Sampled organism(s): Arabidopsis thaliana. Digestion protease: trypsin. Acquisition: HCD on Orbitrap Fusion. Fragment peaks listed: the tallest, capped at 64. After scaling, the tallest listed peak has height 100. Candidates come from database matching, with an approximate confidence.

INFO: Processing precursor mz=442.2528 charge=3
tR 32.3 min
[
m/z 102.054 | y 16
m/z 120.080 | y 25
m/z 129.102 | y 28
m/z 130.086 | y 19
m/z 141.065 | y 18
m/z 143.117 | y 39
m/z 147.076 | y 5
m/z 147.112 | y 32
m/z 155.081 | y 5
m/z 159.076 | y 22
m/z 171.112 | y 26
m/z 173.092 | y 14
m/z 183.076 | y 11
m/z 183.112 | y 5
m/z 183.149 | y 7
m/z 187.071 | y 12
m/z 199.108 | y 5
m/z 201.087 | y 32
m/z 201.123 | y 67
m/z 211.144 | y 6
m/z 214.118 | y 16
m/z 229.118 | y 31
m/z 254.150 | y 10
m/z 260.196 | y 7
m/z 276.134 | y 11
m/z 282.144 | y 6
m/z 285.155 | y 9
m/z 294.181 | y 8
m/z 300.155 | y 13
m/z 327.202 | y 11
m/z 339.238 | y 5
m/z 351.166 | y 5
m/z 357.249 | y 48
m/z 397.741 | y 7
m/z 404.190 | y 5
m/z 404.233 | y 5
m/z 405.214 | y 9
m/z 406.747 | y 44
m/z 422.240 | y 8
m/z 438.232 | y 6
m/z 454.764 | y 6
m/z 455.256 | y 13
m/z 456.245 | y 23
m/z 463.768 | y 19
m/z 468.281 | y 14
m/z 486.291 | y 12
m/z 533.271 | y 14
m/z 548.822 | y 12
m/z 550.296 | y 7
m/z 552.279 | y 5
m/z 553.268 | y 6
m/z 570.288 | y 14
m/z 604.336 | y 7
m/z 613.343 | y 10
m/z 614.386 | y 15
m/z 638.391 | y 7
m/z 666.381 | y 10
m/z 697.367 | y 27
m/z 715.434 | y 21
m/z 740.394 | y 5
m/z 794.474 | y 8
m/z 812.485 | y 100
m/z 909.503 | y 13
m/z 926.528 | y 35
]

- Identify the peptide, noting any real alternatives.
  VEAVNPTKEPLK 0.99

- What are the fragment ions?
  * 102.054 = Imm-E
* 129.102 = y1-H2O
* 130.086 = y1-NH3
* 143.117 = internal AV-CO
* 147.112 = y1
* 171.112 = internal AV
* 173.092 = internal EA-CO
* 183.076 = internal EA-H2O
* 183.149 = internal PL-CO
* 199.108 = internal PT
* 201.087 = internal EA
* 201.123 = a2
* 211.144 = internal PL
* 214.118 = internal VN
* 229.118 = b2
* 260.196 = y2
* 282.144 = b3-H2O
* 285.155 = internal AVN
* 300.155 = b3
* 327.202 = internal PTK
* 339.238 = y3-H2O
* 357.249 = y3
* 397.741 = y7-H2O++
* 406.747 = y7++
* 454.764 = y8-H2O++
* 455.256 = y8-NH3++
* 456.245 = internal PTKE
* 463.768 = y8++
* 468.281 = y4-H2O
* 486.291 = y4
* 548.822 = y10++
* 604.336 = y11-H2O++
* 613.343 = y11++
* 614.386 = y5
* 666.381 = internal PTKEPL
* 715.434 = y6
* 794.474 = y7-H2O
* 812.485 = y7
* 909.503 = y8-NH3
* 926.528 = y8

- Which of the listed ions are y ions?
  y1, y2, y3, y4, y5, y6, y7, y8, y10 and y11.

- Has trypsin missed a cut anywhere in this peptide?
  Cleavage did not occur after K8; the total is 1.